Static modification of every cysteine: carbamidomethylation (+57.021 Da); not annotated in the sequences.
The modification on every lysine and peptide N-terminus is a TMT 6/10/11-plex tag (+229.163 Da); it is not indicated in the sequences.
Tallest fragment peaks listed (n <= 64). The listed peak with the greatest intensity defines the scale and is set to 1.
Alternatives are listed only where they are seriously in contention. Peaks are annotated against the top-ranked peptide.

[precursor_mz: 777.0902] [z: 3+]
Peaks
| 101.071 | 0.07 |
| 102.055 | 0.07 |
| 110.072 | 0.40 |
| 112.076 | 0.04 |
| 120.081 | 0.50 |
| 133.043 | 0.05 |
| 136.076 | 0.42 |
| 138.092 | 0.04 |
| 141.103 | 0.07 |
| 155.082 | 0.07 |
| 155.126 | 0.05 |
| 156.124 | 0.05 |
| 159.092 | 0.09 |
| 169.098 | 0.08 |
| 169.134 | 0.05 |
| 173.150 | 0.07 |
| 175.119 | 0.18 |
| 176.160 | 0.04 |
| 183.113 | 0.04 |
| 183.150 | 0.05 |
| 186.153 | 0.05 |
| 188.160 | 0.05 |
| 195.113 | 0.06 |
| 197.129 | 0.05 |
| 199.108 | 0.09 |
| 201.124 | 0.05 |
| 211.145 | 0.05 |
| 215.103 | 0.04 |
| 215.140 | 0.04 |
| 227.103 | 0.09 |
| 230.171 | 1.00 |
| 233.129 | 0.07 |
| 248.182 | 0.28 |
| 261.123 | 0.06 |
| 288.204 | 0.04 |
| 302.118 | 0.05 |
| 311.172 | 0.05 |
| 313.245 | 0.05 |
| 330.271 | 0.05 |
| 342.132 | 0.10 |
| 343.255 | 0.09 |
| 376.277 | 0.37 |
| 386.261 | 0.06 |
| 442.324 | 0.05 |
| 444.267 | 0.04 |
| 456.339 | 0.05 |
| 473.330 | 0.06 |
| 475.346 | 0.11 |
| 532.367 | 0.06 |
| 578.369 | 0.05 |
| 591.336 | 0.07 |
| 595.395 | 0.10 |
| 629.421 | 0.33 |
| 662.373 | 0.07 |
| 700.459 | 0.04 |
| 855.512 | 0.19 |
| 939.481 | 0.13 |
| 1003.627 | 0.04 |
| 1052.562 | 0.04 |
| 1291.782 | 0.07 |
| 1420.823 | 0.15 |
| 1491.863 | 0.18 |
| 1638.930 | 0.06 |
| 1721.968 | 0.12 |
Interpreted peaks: intact tag at 230.17, immonium F at 120.08, immonium Y at 136.08, y_1 at 376.28, y_4 at 629.42, b_6 at 939.48, y_2 at 475.35, b_4 at 662.37, immonium Q at 101.07, b_3 at 591.34, y_3 at 532.37, b_2 at 444.27, y_5 at 700.46, b_7 at 1052.56
Proposed peptide: DVFANYLTSNFQAPGVK (almost certain)
Modifications: only the fixed ones; Elemental formula: C102[13C]8H167N23[15N]2O30; Mass error: -1.4 ppm; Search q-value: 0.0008; Source protein: Zinc finger CCHC domain-containing protein 8 (ZCCHC8, Q6NZY4); Location: 397-413; Measured neutral mass: 2328.249 Da; Residues whose order the peaks leave open: D1-V2, N5-Y6, T8-Q12

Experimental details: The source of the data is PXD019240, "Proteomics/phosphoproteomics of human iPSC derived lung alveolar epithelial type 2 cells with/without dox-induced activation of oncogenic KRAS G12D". Sample organism: Homo sapiens. Sample details: strain: iPSC line with NKX2-1 GFP and SFTPC tdTomato reporters; material: iPSC-derived alveolar epithelial type 2 cells; genotype: doxycycline-inducible KRAS G12D in AAVS1; extract: whole proteome; tmt mix: doxycycline vs vehicle. Proteolytic enzyme: trypsin. MS/MS acquired on Q Exactive HF-X. The software merged each recognised isotope cluster into one peak at charge 1.